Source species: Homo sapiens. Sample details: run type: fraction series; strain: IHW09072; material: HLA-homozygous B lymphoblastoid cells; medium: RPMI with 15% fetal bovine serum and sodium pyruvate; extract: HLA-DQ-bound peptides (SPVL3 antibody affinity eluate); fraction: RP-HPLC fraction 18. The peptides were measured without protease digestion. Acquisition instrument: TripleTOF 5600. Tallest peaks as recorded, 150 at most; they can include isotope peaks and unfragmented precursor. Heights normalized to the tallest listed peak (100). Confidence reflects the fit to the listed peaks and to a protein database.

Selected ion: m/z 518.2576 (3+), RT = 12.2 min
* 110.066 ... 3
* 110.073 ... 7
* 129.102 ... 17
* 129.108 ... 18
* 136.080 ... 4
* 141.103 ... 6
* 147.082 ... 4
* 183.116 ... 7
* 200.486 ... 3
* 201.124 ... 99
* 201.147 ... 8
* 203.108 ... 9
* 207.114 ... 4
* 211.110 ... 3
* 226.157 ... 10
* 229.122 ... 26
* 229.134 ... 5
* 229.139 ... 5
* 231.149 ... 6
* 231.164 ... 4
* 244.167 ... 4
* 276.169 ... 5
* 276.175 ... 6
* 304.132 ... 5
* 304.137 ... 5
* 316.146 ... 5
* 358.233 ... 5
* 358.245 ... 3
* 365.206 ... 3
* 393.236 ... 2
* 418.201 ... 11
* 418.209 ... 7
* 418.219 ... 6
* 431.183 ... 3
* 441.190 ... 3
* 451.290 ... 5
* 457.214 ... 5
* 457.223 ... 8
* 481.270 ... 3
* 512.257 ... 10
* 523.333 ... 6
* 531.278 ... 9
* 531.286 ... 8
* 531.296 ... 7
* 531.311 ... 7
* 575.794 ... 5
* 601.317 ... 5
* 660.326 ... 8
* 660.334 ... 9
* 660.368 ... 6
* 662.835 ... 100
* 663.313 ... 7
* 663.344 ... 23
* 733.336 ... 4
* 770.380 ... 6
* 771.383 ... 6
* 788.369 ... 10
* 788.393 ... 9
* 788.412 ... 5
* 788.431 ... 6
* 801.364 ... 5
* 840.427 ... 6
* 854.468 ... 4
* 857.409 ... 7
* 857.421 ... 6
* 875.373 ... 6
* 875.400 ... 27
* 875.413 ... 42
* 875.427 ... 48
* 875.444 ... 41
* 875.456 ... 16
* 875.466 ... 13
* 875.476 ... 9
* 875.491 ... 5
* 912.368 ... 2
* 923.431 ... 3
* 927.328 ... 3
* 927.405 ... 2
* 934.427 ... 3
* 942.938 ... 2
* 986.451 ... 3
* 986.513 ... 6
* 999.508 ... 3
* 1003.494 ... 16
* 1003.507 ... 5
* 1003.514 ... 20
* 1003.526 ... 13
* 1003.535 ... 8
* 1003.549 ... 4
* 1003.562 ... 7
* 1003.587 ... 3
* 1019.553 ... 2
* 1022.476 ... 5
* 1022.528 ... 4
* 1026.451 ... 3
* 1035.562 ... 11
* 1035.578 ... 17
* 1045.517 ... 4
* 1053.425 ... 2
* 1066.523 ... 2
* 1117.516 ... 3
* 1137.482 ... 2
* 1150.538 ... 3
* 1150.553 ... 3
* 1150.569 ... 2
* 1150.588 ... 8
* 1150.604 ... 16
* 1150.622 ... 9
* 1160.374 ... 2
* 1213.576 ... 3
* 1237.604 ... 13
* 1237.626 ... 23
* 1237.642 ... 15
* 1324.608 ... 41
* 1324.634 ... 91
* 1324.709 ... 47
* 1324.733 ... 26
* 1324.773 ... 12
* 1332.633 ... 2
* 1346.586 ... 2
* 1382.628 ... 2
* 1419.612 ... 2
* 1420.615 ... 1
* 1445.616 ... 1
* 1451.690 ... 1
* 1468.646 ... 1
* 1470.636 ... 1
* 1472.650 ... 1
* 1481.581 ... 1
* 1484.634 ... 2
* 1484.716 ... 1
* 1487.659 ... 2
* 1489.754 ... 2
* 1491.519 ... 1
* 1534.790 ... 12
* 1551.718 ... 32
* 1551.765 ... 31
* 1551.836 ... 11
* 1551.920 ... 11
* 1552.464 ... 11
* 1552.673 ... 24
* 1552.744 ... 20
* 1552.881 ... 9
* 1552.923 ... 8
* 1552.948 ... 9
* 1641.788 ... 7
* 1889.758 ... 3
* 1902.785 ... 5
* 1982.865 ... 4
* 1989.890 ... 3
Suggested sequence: DLSSFKSQELNER
Match confidence: near certain, 99%
Modifications: none
Elemental formula: C65H105N19O25
Calculated monoisotopic mass: 1551.7529 Da
Error: -1.2 ppm
Backbone bonds with an ion: 9 of 12
From protein: Low affinity immunoglobulin epsilon Fc receptor (FCER2, P06734)
Position in protein: 119-131
Species: Homo sapiens
Observed mass: 1551.751 Da
Matched peaks: 201.12 a2, 211.11 b2-H2O, 229.12 b2, 316.15 b3, 418.20 y3, 512.26 p-H2O+++, 531.29 y4, 575.79 y9++, 660.33 y5, 662.84 y11++, 663.34 y11++ isotope, 770.38 y6-H2O, 771.38 y6-NH3, 788.39 y6, 857.41 y7-H2O, 875.43 y7, 986.51 y8-NH3, 1003.51 y8, 1022.48 b9, 1117.52 b10-H2O, 1150.59 y9, 1237.63 y10, 1324.63 y11, 1552.74 p